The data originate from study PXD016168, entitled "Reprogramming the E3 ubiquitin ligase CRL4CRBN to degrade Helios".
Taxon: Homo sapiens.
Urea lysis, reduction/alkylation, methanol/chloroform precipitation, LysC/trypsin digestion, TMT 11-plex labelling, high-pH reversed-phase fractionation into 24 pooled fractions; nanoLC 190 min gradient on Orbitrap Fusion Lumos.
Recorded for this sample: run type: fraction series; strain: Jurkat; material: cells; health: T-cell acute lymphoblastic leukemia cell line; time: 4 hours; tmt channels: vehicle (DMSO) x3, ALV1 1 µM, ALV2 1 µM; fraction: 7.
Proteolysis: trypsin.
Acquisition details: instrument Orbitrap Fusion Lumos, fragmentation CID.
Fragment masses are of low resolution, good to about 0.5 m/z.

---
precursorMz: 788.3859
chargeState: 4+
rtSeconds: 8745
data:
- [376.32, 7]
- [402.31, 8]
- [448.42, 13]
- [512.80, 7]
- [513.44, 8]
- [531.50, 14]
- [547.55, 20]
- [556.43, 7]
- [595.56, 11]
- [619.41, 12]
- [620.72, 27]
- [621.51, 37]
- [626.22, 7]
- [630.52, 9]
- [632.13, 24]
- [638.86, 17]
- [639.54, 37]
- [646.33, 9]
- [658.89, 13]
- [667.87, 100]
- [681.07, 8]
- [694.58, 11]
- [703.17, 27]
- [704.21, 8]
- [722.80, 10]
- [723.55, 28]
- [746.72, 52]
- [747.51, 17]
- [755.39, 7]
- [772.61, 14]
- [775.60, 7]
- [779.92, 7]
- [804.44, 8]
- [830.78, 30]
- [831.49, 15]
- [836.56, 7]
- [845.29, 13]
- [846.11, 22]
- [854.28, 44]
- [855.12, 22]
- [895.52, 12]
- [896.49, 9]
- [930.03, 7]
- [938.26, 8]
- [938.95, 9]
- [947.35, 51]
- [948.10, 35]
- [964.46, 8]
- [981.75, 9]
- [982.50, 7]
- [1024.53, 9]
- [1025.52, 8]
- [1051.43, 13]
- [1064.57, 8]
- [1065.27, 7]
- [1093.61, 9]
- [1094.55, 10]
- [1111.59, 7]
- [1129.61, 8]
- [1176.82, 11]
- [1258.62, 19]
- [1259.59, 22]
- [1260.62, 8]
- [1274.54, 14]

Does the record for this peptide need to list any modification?
Yes, the peptide has a TMT 6/10/11-plex tag on the N-terminus and a TMT 6/10/11-plex tag on K23.

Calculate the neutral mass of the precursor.
3149.514 Da, which is the difference m/z − 1.00728 multiplied by 4.

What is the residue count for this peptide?
23 residues long.

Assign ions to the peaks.
531.50 = y7^2+, 595.56 = y8^2+ +Q, 638.86 = y9^2+ +S, 746.72 = y11^2+ +SQ, 854.28 = y13^2+ +QS, 619.41 = b4, 895.52 = b6 +YI, 1024.53 = b7 +E, 512.80 = b7^2+, 1111.59 = b8 +S, 556.43 = b8^2+, 1258.62 = b9 +F, 830.78 = b12^2+ +WQS, 981.75 = b15^2+ +SQS, 1259.59 = y9-NH3, 1094.55 = b8-NH3, 938.26 = b14^2+ or y14-H2O^2+, 947.35 = y6 or y14^2+, 1093.61 = b8-H2O or b17-H2O^2+, 896.49 = b6 isotope, 1260.62 = y9-NH3 isotope

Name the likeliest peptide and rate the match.
* [+229.1629]-SSSQYIESFWQSSQSQNFTAHDK[+229.1629] 99%

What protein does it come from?
Torsin-1A-interacting protein 1 (TOR1AIP1, Q5JTV8), residues 252 to 274.

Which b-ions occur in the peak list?
b4, b6, b7, b8, b9, b12 and b15.